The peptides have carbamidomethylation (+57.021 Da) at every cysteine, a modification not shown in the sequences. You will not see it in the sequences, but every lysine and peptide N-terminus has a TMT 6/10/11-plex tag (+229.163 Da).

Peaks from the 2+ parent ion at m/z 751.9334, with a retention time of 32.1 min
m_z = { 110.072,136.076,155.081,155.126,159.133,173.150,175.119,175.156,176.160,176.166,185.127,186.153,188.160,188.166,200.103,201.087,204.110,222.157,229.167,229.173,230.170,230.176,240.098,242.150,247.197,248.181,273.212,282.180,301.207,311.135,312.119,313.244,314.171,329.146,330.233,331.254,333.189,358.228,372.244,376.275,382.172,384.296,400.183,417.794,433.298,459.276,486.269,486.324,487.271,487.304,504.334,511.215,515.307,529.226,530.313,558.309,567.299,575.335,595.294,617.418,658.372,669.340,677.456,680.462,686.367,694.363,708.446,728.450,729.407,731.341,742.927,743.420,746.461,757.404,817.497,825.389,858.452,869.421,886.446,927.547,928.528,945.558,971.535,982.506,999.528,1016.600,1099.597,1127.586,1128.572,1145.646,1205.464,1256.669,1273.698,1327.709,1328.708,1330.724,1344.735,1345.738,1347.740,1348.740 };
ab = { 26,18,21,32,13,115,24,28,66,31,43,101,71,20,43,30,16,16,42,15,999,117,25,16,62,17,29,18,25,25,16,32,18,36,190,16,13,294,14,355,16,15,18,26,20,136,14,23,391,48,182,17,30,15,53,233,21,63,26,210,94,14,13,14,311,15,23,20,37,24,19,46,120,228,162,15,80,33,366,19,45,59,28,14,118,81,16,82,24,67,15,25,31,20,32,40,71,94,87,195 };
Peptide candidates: {"QEAQAELQK": 0.99}
Calculated mass: 1501.8506 Da
Precursor mass error: +1.1 ppm
Share of listed intensity explained: 71%
Bonds covered: 8 of 8
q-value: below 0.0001
Species: Homo sapiens
Neutral mass: 1501.852 Da
Identified fragments: 200.103: internal AQ, 201.087: internal EA, 230.170: whole tag, 242.150: internal LQ, 311.135: internal EAQ-H2O, 314.171: internal AEL, 329.146: internal EAQ, 330.233: a1+, 358.228: b1+, 376.275: y1+, 400.183: internal EAQA, 459.276: a2+, 486.324: y2-H2O+, 487.271: b2+, 487.304: y2-NH3+, 504.334: y2+, 530.313: a3+, 558.309: b3+, 617.418: y3+, 658.372: a4+, 669.340: b4-NH3+, 686.367: b4+, 728.450: y4-H2O+, 729.407: a5+, 742.927: parent-H2O++, 743.420: parent-NH3++, 746.461: y4+, 757.404: b5+, 817.497: y5+, 858.452: a6+, 869.421: b6-NH3+, 886.446: b6+, 927.547: y6-H2O+, 928.528: y6-NH3+, 945.558: y6+, 971.535: a7+, 982.506: b7-NH3+, 999.528: b7+, 1016.600: y7+, 1099.597: a8+, 1127.586: b8+

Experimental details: The sample is from Homo sapiens. Sample details: run type: fraction series; material: cells; fraction: 2. The peptides come from proteins digested with trypsin. Tandem mass spectra were obtained on Q Exactive HF by means of HCD fragmentation.